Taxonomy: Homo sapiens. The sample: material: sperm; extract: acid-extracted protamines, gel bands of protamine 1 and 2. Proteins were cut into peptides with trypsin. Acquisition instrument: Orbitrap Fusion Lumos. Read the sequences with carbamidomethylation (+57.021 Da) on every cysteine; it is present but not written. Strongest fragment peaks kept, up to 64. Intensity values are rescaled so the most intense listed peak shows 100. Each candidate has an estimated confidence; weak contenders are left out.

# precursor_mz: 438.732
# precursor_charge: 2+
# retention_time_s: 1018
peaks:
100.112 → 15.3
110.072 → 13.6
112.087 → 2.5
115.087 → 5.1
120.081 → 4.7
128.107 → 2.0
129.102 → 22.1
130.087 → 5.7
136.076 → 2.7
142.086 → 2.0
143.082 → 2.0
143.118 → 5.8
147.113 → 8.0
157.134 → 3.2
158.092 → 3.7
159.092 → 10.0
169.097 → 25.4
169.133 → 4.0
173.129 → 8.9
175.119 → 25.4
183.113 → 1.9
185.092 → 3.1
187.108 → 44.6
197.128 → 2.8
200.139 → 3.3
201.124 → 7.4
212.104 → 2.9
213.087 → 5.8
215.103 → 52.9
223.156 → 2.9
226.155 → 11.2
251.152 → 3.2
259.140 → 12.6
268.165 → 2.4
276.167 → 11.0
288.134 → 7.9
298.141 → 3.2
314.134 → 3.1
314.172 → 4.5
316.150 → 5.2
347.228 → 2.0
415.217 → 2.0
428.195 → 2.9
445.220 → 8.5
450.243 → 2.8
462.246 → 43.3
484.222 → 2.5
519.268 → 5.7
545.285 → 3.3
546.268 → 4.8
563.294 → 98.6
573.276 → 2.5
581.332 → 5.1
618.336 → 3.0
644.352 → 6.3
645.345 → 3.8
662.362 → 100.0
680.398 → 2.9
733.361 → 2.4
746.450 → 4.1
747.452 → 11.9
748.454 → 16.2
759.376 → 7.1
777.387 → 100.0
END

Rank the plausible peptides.
* VDVTWTR	confident, 99%

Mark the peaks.
112.087,imm(R-NH3)
158.092,y1-NH3+
159.092,imm(W)
173.129,internal VT-CO
175.119,y1+
183.113,internal VT-H2O
187.108,a2+
201.124,internal VT
215.103,b2+
259.140,y2-NH3+
276.167,y2+
288.134,internal TW
298.141,internal DVT-H2O
314.172,b3+
316.150,internal DVT
415.217,b4+
445.220,y3-NH3+
462.246,y3+
545.285,y4-H2O+
546.268,y4-NH3+
563.294,y4+
644.352,y5-H2O+
662.362,y5+
759.376,y6-H2O+
777.387,y6+

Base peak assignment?
m/z 662.362 = y5+; the last 5 residues (VTWTR), charge 1+.